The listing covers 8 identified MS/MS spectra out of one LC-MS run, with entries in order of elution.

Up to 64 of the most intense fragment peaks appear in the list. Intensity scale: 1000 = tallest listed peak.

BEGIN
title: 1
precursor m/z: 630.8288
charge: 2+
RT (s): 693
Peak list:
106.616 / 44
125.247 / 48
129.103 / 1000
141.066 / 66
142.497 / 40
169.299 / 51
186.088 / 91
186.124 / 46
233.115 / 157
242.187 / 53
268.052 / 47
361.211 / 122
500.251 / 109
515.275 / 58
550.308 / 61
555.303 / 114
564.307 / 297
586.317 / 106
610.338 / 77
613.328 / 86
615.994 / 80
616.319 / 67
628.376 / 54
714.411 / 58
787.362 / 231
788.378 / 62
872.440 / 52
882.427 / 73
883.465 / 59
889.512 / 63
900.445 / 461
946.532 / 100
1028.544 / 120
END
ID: GGAEGKGTEIKVD (very high)
Molecular formula: C52H89N15O21
Theoretical neutral mass: 1259.6357 Da
Precursor error: +5.8 ppm
Matched intensity: 52%
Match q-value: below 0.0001
Peaks accounted for: 186.088 -> b(3), 186.124 -> internal-GK, 233.115 -> y(2), 242.187 -> internal-IK, 361.211 -> y(3), 500.251 -> b(6), 555.303 -> b(12)-18^2, 564.307 -> b(12)^2, 586.317 -> y(5)-17, 787.362 -> b(9), 882.427 -> b(10)-18, 889.512 -> y(8), 900.445 -> b(10), 946.532 -> y(9), 1028.544 -> b(11)

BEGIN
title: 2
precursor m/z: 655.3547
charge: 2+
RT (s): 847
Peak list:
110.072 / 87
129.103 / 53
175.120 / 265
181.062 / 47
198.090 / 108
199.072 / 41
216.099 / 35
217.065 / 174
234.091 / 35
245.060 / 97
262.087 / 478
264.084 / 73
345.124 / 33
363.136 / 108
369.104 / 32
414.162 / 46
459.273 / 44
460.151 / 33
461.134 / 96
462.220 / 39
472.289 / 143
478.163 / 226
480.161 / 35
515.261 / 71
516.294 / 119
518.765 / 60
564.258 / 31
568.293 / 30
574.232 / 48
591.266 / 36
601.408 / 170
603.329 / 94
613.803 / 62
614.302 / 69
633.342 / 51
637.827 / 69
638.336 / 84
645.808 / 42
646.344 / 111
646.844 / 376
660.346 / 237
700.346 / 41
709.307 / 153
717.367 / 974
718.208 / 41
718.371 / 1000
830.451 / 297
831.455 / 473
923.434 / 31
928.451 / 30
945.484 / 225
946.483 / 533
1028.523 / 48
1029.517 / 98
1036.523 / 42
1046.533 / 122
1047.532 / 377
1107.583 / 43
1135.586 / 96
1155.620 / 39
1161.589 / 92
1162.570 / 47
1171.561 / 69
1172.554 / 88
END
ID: HGGDRADLTIVR (high)
Molecular formula: C54H92N20O18
Theoretical neutral mass: 1308.6898 Da
Precursor error: +3.8 ppm
Matched intensity: 18%
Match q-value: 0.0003
Peaks accounted for: 110.072 -> immonium H, 175.120 -> y(1), 462.220 -> b(9)^2, 472.289 -> y(8)^2, 518.765 -> b(10)^2, 568.293 -> b(11)^2, 601.408 -> y(5), 646.344 -> parent-18^2, 646.844 -> parent-17^2, 709.307 -> b(7), 923.434 -> b(9), 1036.523 -> b(10), 1135.586 -> b(11), 1155.620 -> y(11)-17
Another precursor seems to contribute: M(ox)NTDLGGSGGNLR, charge 2, m/z 654.31; its peaks: 262.087 -> b(2), 363.136 -> b(3), 478.163 -> b(4), 516.294 -> y(5), 660.346 -> y(7), 717.367 -> y(8), 830.451 -> y(9), 945.484 -> y(10), 1046.533 -> y(11)

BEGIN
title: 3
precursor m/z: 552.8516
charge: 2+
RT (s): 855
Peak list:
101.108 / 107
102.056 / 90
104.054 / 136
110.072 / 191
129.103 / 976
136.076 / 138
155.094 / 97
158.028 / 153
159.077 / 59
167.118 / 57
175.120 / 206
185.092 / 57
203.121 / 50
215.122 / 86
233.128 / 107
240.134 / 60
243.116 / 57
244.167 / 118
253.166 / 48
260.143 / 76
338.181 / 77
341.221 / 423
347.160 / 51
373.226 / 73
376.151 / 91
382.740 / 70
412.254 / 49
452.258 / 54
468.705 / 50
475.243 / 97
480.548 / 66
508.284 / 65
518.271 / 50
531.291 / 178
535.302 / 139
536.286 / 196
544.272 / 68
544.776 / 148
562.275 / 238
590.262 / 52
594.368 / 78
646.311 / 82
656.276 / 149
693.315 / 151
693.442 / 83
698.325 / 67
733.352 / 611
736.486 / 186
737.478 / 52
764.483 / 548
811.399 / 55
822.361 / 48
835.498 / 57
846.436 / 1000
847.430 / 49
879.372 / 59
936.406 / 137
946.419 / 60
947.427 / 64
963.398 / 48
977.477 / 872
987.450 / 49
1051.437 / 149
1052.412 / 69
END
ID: LRPGVAVAPPK (high)
Molecular formula: C51H89N15O12
Theoretical neutral mass: 1103.6815 Da
Precursor error: +6.5 ppm
Matched intensity: 28%
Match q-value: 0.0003
Peaks accounted for: 101.108 -> immonium K, 129.103 -> y(1)-18, 244.167 -> y(2), 253.166 -> b(2)-17, 341.221 -> y(3), 382.740 -> b(8)^2, 412.254 -> y(4), 594.368 -> b(6), 693.442 -> b(7), 736.486 -> a(8), 764.483 -> b(8), 835.498 -> y(9)
Another precursor seems to contribute: KMISDNLER, charge 2, m/z 553.29; its peaks: 175.120 -> y(1), 260.143 -> b(2), 373.226 -> b(3), 531.291 -> y(4), 646.311 -> y(5), 733.352 -> y(6), 846.436 -> y(7), 977.477 -> y(8)

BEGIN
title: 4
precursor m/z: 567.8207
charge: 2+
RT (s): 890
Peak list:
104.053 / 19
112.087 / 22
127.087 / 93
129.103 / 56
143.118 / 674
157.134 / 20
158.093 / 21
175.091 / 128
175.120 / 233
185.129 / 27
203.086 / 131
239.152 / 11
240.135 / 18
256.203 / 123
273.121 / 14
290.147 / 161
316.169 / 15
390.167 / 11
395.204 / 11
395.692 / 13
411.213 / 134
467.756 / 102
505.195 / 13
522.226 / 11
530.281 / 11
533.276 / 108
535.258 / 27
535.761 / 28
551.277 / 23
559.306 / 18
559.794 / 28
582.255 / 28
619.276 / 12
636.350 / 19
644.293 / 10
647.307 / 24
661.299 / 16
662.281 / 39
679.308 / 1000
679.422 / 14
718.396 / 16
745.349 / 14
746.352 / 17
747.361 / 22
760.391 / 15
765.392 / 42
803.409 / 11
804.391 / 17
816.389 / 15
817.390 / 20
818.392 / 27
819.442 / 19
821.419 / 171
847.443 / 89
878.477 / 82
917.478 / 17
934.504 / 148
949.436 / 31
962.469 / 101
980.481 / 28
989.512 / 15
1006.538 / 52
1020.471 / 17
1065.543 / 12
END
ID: KQIEQLYGR (high)
Molecular formula: C50H83N15O15
Theoretical neutral mass: 1133.6193 Da
Precursor error: +6.6 ppm
Matched intensity: 12%
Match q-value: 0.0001
Peaks accounted for: 112.087 -> immonium R-17, 158.093 -> y(1)-17, 175.120 -> y(1), 239.152 -> b(2)-18, 240.135 -> b(2)-17, 395.204 -> y(3), 559.306 -> parent-17^2, 636.350 -> y(5), 765.392 -> y(6), 878.477 -> y(7), 989.512 -> y(8)-17, 1006.538 -> y(8)

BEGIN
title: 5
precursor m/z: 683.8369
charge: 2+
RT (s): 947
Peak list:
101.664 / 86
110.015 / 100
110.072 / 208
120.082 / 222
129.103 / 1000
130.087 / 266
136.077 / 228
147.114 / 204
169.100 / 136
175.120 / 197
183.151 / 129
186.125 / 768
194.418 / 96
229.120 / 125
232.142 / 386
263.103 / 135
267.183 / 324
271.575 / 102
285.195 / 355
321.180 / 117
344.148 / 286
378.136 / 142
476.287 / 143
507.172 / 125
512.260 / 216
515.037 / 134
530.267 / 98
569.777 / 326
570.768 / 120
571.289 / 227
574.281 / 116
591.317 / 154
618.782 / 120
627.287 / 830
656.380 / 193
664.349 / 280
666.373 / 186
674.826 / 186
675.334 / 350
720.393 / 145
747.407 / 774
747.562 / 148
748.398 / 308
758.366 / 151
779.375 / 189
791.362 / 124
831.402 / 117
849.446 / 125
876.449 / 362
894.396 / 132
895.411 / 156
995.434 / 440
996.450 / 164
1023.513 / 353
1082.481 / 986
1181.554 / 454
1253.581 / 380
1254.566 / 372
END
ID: GKVSTDDAFVDGR (very high)
Molecular formula: C57H91N17O22
Theoretical neutral mass: 1365.6525 Da
Precursor error: +5.0 ppm
Matched intensity: 35%
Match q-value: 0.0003
Peaks accounted for: 120.082 -> immonium F, 169.100 -> b(2)-17, 175.120 -> y(1), 186.125 -> b(2), 232.142 -> y(2), 267.183 -> b(3)-18, 285.195 -> b(3), 664.349 -> y(6), 674.826 -> parent-18^2, 675.334 -> parent-17^2, 779.375 -> y(7), 894.396 -> y(8), 995.434 -> y(9), 1082.481 -> y(10), 1181.554 -> y(11)

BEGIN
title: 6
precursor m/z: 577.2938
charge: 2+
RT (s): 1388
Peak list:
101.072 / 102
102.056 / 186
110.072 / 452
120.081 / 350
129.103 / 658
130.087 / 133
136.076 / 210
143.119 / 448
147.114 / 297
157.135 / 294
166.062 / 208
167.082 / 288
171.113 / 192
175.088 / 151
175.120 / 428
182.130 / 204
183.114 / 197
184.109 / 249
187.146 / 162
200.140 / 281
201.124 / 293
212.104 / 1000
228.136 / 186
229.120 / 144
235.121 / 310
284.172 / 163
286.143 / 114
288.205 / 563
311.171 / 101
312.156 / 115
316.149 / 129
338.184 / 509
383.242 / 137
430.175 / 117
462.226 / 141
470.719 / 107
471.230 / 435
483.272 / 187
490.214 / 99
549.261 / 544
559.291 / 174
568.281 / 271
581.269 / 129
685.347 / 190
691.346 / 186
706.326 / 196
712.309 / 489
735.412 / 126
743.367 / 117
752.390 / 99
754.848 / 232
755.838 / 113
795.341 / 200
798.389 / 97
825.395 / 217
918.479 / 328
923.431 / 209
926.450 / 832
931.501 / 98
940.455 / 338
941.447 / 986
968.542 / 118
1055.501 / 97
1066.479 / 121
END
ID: QVTIMQDYR (very high)
Molecular formula: C49H80N14O16S
Theoretical neutral mass: 1152.5597 Da
Precursor error: +11.5 ppm
Matched intensity: 24%
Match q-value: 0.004
Peaks accounted for: 101.072 -> a(1), 136.076 -> immonium Y, 175.120 -> y(1), 200.140 -> a(2), 228.136 -> b(2), 311.171 -> b(3)-18, 312.156 -> b(3)-17, 338.184 -> y(2), 568.281 -> parent-18^2, 581.269 -> y(4), 712.309 -> y(5), 798.389 -> b(7)-18, 825.395 -> y(6), 926.450 -> y(7)

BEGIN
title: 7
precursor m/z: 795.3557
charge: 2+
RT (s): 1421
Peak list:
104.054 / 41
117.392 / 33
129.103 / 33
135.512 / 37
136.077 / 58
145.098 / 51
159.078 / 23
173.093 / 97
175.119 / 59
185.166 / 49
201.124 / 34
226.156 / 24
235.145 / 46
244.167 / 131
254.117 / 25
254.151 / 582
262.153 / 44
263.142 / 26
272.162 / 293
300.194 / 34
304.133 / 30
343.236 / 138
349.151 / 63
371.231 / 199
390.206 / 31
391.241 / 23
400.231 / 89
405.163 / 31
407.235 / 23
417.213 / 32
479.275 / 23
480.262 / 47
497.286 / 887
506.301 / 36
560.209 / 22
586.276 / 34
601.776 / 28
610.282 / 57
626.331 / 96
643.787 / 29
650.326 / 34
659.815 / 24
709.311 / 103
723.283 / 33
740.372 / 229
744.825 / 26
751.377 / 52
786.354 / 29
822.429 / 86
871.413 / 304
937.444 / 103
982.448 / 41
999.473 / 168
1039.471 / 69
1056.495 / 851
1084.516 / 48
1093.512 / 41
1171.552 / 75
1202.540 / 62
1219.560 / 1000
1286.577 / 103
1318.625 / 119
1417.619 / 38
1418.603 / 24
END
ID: TAMDSFDATMKESR (high)
Molecular formula: C64H104N18O25S2
Theoretical neutral mass: 1588.6861 Da
Precursor error: +6.7 ppm
Matched intensity: 15%
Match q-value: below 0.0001
Peaks accounted for: 104.054 -> immonium M, 145.098 -> a(2), 173.093 -> b(2), 175.119 -> y(1), 262.153 -> y(2), 304.133 -> b(3), 586.276 -> y(10)^2, 643.787 -> y(11)^2, 650.326 -> y(5), 709.311 -> y(12)^2, 744.825 -> y(13)^2, 751.377 -> y(6), 786.354 -> parent-18^2, 822.429 -> y(7), 937.444 -> y(8), 1084.516 -> y(9), 1171.552 -> y(10), 1286.577 -> y(11), 1417.619 -> y(12)
Another precursor seems to contribute: ASLVYGQMNEPPGAR, charge 2, m/z 795.40; its peaks: 159.078 -> b(2), 272.162 -> b(3), 371.231 -> b(4), 400.231 -> y(4), 497.286 -> y(5), 626.331 -> y(6), 740.372 -> y(7), 871.413 -> y(8), 999.473 -> y(9), 1056.495 -> y(10), 1219.560 -> y(11), 1318.625 -> y(12)

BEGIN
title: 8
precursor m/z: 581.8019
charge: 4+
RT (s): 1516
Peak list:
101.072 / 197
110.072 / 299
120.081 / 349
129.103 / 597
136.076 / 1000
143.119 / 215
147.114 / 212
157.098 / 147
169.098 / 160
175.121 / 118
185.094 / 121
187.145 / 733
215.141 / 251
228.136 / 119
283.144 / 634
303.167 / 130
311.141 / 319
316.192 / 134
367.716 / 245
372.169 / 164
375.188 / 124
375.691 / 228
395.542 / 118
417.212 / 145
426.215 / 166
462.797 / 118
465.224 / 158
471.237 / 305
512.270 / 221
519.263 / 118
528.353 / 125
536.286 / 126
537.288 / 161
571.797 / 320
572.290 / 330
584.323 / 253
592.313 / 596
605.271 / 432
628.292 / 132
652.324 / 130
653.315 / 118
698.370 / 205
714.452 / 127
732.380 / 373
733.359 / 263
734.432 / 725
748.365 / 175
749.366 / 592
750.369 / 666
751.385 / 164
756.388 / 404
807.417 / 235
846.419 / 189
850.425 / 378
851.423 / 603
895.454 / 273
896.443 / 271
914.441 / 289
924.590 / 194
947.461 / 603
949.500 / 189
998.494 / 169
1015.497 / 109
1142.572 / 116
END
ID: AYHVIQSDLNPAMKPFPMHK (high)
Molecular formula: C106H162N28O27S2
Theoretical neutral mass: 2323.1606 Da
Precursor error: +7.7 ppm
Matched intensity: 32%
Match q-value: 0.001
Peaks accounted for: 101.072 -> immonium Q, 110.072 -> immonium H, 120.081 -> immonium F, 129.103 -> y(1)-18, 136.076 -> immonium Y, 147.114 -> y(1), 283.144 -> internal-NPA, 372.169 -> b(3), 471.237 -> b(4), 512.270 -> y(4), 584.323 -> b(5), 592.313 -> y(10)^2, 756.388 -> y(6), 914.441 -> b(8), 998.494 -> y(8)-17

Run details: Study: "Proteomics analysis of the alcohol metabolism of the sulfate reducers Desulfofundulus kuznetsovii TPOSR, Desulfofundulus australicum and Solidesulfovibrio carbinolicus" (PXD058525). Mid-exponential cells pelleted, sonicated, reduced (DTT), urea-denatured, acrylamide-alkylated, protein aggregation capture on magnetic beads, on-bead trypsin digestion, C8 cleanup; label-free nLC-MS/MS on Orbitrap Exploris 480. Sample conditions: material: cells; genotype: wild type; treatment: electron donor: methanol; dose: 20 mM; medium: sulfate basal medium with cobalt and vitamin B12; time: mid-exponential phase. Digestion: trypsin. Precursors were fragmented using HCD; instrument: Orbitrap Exploris 480.